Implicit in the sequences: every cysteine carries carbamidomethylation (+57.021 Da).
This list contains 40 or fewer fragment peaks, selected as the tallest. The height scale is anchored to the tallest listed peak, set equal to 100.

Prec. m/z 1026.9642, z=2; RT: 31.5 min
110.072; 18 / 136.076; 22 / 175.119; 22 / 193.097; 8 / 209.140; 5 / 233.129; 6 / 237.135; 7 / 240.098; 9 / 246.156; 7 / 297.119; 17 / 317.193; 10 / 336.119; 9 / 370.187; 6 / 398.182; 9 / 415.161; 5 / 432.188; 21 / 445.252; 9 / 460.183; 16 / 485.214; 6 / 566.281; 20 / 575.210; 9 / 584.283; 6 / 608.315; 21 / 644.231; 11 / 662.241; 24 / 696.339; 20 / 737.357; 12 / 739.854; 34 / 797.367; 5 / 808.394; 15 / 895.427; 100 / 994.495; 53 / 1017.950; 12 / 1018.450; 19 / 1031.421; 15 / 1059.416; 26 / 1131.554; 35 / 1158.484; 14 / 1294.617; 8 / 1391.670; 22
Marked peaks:
ion	m/z
y1 +R	175.119
y2 +A	246.156
y3 +A	317.193
y4 +Q	445.252
y5 +Y	608.315
y6 +E	737.357
y7 +A	808.394
y8 +S	895.427
y9 +V	994.495
y10 +H	1131.554
y10(2+)	566.281
y11 +Y	1294.617
y12 +P	1391.670
y12(2+)	696.339
y13(2+) +S	739.854
y14(2+) +D	797.367
b2 +[-17.0265]-QQ	240.098
b3 +G	297.119
b4 +Y	460.183
b5 +D	575.210
b6 +S	662.241
b9 +PYH	1059.416
b10 +V	1158.484
b6-H2O	644.231
a4	432.188
a9	1031.421
precursor-H2O(2+)	1017.950
precursor-NH3(2+)	1018.450
int(HV-CO)	209.140
int(HV)	237.135
int(GYD)	336.119
int(PYH)	398.182
int(SPYH)	485.214
int(PYHVS)	584.283
H immonium	110.072
Y immonium	136.076
Sequence: [-17.0265]-QQGYDSPYHVSAEYQAAR [0.99]
PTMs: cyclisation to pyroglutamate on the N-terminus | Theoretical neutral mass: 2051.8973 Da | Error: +8.0 ppm | Explained intensity: 97% | Bonds covered: 16 of 17

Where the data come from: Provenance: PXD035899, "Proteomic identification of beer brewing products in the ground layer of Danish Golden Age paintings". The sample: material: painting ground layer (canvas). Digestion enzyme: trypsin. Note that the data were acquired on Q Exactive HF with HCD fragmentation.